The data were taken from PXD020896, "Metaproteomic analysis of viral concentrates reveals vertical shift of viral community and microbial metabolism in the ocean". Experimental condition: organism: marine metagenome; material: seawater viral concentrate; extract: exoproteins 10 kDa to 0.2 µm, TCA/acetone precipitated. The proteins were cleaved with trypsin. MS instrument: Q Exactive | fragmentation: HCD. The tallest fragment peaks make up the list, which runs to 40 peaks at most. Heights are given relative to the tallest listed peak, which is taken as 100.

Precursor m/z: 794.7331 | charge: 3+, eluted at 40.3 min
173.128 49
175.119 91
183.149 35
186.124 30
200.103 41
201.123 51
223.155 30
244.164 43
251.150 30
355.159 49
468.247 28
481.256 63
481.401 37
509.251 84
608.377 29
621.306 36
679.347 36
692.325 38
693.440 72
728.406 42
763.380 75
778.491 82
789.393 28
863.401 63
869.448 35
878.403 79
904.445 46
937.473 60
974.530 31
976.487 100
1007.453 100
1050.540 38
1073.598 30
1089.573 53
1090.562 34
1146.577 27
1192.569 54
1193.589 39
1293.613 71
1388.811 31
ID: [Gln->pyro-Glu]-QLFHPEQLITGKEDAANNFAR (0.99)
Modifications: cyclisation to pyroglutamate on the N-terminus
Calculated mass: 2381.1764 Da
Precursor error: +0.4 ppm
Share of listed intensity explained: 52%
Bond coverage: 10 of 20
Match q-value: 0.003
Peak annotations:
173.128 49 none
175.119 91 y1
183.149 35 none
186.124 30 int GK
200.103 41 none
201.123 51 none
223.155 30 none
244.164 43 none
251.150 30 none
355.159 49 b3-NH3
468.247 28 int PEQL
481.256 63 a4
481.401 37 none
509.251 84 b4
608.377 29 none
621.306 36 y5
679.347 36 none
692.325 38 none
693.440 72 none
728.406 42 none
763.380 75 y7
778.491 82 none
789.393 28 none
863.401 63 b7
869.448 35 none
878.403 79 y8
904.445 46 none
937.473 60 y17(2+)
974.530 31 none
976.487 100 b8
1007.453 100 y9
1050.540 38 none
1073.598 30 none
1089.573 53 b9
1090.562 34 none
1146.577 27 none
1192.569 54 y11
1193.589 39 none
1293.613 71 y12
1388.811 31 none